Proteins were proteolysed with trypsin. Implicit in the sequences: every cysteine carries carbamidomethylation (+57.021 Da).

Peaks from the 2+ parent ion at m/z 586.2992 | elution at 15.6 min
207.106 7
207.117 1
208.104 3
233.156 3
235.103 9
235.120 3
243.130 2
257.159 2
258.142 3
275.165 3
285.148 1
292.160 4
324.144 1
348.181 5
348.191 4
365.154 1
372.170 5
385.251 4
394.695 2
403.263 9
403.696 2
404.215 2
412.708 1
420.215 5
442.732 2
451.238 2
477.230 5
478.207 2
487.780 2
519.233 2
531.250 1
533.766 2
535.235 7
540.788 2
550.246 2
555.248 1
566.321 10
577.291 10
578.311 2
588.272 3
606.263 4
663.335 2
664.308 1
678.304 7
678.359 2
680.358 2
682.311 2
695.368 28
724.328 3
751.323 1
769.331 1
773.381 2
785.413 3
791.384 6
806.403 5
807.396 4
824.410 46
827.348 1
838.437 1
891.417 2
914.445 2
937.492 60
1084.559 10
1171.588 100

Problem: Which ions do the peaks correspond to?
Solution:
| m/z | ion |
|---|---|
| 275.17 | y2 |
| 403.26 | y3 |
| 566.32 | y4 |
| 695.37 | y5 |
| 824.41 | y6 |
| 412.71 | y6++ |
| 937.49 | y7 |
| 1084.56 | y8 |
| 235.10 | b2 |
| 348.19 | b3 |
| 477.23 | b4 |
| 606.26 | b5 |
| 769.33 | b6 |
| 257.16 | y2-H2O |
| 258.14 | y2-NH3 |
| 385.25 | y3-H2O |
| 806.40 | y6-H2O |
| 403.70 | y6-H2O++ |
| 751.32 | b6-H2O |
| 577.29 | precursor-H2O++ |
| 1171.59 | precursor |
| 243.13 | internal LE |
| 535.24 | internal LEEY |
| 550.25 | internal EEYK |

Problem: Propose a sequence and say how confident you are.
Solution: SFLEEYKQK
Posterior probability: 0.99

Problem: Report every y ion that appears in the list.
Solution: y2, y3, y4, y5, y6, y7 and y8.